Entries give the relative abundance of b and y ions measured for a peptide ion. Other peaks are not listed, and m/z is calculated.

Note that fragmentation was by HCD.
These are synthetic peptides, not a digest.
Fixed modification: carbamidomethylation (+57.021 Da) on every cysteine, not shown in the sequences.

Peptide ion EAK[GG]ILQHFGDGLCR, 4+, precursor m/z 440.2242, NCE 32
168.0784 1 y2++
175.1190 15 y1
201.0870 2 b2
224.6205 2 y3++
335.1496 100 y2
361.1978 1 b8+++
380.2050 1 b9+++
443.2249 10 b3
448.2337 9 y3
481.2191 17 y8++
505.2551 22 y4
545.2484 1 y9++
556.3090 2 b4
601.7904 9 y10++
620.2820 4 y5
658.3324 5 y11++
677.3035 25 y6
824.3719 26 y7
961.4308 9 y8

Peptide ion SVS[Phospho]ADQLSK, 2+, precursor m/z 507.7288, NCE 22
147.1128 4 y1
187.1077 44 b2
234.1448 10 y2
347.2289 4 y3
354.1061 6 b3
464.2128 6 y8++
475.2875 5 y4
540.1701 2 b5
590.3144 11 y5
661.3515 12 y6
668.2287 1 b6
781.3128 2 b7
828.3499 100 y7

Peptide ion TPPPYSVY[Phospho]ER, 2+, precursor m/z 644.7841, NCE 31
175.1190 4 y1
199.1077 19 b2
296.1605 6 b3
497.2075 19 y7++
545.7339 100 y8++
547.1912 2 y3
594.2603 33 y9++
646.2596 3 y4
733.2916 11 y5
896.3550 12 y6
993.4077 35 y7
1090.4604 66 y8

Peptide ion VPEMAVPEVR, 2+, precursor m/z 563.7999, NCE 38
175.1190 34 y1
197.1284 21 b2
274.1874 64 y2
326.1711 22 b3
403.2299 1 y3
457.2115 3 b4
500.2827 100 y4
514.2657 10 y9++
528.2487 11 b5
599.3511 42 y5
627.3171 2 b6
670.3882 62 y6
801.4287 89 y7
930.4713 61 y8
1027.5240 11 y9

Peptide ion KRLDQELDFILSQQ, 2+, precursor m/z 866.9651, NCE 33
147.0764 100 y1
275.1350 35 y2
285.2033 6 b2
362.1670 48 y3
398.2874 3 b3
442.2534 8 b7++
475.2511 21 y4
499.7669 41 b8++
513.3143 35 b4
573.3011 71 b9++
588.3351 4 y5
629.8431 54 b10++
641.3729 8 b5
686.3852 20 b11++
729.9012 12 b12++
735.4036 3 y6
770.4155 17 b6
793.9305 6 b13++
883.4996 16 b7
998.5266 56 b8
1145.5950 34 b9
1258.6790 41 b10
1371.7631 22 b11
1458.7952 3 b12

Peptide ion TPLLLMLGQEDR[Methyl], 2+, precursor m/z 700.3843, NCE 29
189.1346 9 y1
199.1077 9 b2
304.1616 5 y2
312.1918 42 b3
425.2758 39 b4
538.3599 29 b5
618.2842 76 y5
649.8605 9 y11++
669.4004 9 b6
731.3682 49 y6
782.4844 8 b7
862.4088 89 y7
975.4928 100 y8
1088.5769 43 y9
1201.6609 20 y10